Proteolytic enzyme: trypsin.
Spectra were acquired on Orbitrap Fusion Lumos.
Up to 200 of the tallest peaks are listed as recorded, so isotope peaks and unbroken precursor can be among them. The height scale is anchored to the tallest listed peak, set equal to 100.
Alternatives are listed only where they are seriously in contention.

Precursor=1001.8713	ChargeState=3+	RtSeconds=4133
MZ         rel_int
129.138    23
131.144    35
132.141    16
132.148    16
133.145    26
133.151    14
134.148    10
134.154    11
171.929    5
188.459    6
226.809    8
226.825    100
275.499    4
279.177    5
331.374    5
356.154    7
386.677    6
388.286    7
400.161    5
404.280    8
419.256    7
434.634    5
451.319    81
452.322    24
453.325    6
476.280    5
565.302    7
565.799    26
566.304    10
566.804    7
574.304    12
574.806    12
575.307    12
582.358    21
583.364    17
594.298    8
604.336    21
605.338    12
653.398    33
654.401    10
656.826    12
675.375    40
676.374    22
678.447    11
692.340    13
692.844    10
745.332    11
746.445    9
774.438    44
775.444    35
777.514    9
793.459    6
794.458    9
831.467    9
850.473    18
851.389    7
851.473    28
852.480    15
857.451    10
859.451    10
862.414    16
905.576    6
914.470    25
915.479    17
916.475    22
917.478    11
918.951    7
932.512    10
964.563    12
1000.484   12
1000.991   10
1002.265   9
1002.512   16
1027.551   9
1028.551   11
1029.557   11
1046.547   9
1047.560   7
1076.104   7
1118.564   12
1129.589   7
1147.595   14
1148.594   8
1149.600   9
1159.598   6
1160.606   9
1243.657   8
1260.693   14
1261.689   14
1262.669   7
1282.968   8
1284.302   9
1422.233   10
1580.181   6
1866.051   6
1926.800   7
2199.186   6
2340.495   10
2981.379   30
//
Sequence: [TMTpro]-LAGEGEAGEHGAPAGDLYVQVQVK[TMTpro] 0.90
PTMs: a TMTpro tag on the N-terminus and a TMTpro tag on K24 | Elemental formula: C120[13C]14H213N31[15N]4O42 | Theoretical neutral mass: 3002.5958 Da | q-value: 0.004 | Precursor neutral mass: 3002.592 Da | Order not shown by the fragments: L1-E9, H10-G11, P13-D16, Y18-V19, Q22-V23
Annotated peaks: 451.319 [y(1) +K[TMTpro]], 678.447 [y(3) +QV], 777.514 [y(4) +V], 905.576 [y(5) +Q], 1118.564 [b(9)], 656.826 [b(11)^2 +HG], 692.340 [b(12)^2 +A], 862.414 [b(16)^2], 918.951 [b(17)^2 +L], 1027.551 [y(17)-18^2], 129.138 [reporter ion], 131.144 [reporter ion], 132.141 [reporter ion], 132.148 [reporter ion], 133.145 [reporter ion], 133.151 [reporter ion], 134.148 [reporter ion], 134.154 [reporter ion], 452.322 [y(1)+i], 453.325 [y(1)+2i], 692.844 [b(12)^2+i]